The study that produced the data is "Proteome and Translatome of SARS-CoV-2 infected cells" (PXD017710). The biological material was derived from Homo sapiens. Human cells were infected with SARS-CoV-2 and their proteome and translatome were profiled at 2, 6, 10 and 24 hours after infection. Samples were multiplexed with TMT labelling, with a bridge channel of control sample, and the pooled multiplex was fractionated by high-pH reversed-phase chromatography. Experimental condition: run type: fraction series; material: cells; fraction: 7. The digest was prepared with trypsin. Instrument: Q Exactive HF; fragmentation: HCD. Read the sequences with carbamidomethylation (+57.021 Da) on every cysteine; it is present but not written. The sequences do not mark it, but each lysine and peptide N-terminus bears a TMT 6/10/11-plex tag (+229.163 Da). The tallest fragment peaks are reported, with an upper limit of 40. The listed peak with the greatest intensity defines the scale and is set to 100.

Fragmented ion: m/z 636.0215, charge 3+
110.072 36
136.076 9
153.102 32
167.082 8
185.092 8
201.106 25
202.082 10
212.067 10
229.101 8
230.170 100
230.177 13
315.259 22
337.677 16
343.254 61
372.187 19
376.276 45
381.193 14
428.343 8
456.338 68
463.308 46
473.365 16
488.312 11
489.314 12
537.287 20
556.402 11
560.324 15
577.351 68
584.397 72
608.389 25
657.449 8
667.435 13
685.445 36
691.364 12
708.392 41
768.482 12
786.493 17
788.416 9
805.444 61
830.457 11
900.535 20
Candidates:
* LLQTTNNSPMNSK	99%
Modified residues: only the fixed ones; Elemental formula: C75[13C]8H142N20[15N]2O26S; Theoretical neutral mass: 1905.0395 Da; Error: +1.6 ppm; Cleavages seen: 11 of 12; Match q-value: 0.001; Protein match: GTP-binding protein 1 (GTPBP1, O00178); Observed mass: 1905.043 Da
Marked peaks:
167.082,int(SP-H2O)
185.092,int(SP)
201.106,int(PM-CO)
202.082,int(NS)
229.101,int(PM)
230.170,cleaved tag
315.259,a1
343.254,b1
376.276,y1
428.343,a2
456.338,b2
463.308,y2
556.402,a3
560.324,y3-NH3
577.351,y3
584.397,b3
657.449,a4
667.435,b4-H2O
685.445,b4
691.364,y4-NH3
708.392,y4
768.482,b5-H2O
786.493,b5
788.416,y5-NH3
805.444,y5
900.535,b6